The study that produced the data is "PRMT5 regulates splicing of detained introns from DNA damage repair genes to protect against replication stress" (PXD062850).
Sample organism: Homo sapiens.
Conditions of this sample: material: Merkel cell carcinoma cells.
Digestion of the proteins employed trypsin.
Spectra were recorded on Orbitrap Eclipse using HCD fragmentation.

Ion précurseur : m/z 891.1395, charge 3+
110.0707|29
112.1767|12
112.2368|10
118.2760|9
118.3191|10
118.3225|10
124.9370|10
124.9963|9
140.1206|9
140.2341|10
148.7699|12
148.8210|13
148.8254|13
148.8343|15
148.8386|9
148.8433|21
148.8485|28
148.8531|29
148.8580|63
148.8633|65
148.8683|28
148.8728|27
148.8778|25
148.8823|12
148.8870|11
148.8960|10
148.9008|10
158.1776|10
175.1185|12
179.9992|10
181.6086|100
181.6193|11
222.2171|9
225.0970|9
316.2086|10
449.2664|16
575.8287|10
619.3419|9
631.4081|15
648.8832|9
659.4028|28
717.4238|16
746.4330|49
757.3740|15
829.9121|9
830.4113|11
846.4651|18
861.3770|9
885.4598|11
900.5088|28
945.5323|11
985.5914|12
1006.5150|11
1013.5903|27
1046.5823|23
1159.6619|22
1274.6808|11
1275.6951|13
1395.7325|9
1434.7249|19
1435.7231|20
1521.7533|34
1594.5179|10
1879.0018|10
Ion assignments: 175.1185 is y1, 717.4238 is y7, 846.4651 is y8, 945.5323 is y9, 1046.5823 is y10, 1159.6619 is y11, 1274.6808 is y12, 1434.7249 is y13, 1521.7533 is y14, 829.9121 is y15++, 449.2664 is b2, 659.4028 is b4, 746.4330 is b5, 900.5088 is b7, 1013.5903 is b8, 575.8287 is b9++, 619.3419 is b10++, 631.4081 is a4, 985.5914 is a8, 885.4598 is p-NH3+++, 110.0707 is immonium H, 830.4113 is y15++ isotope, 1275.6951 is y12 isotope, 1435.7231 is y13 isotope
Leading candidate: [TMTpro]-SGPISPGIHSC[Carbamidomethyl]DLTVEGLATVTR
Confidence: very high
Monoisotopic mass: 2670.3972 Da
Explained intensity: 39%
Source protein: tRNA-specific adenosine deaminase 1 (ADAT1, Q9BUB4)
Taxon: Homo sapiens
Measured neutral mass: 2670.397 Da
Residues whose order the peaks leave open: S1-G2, P3-I4, P6-G7, G17-T22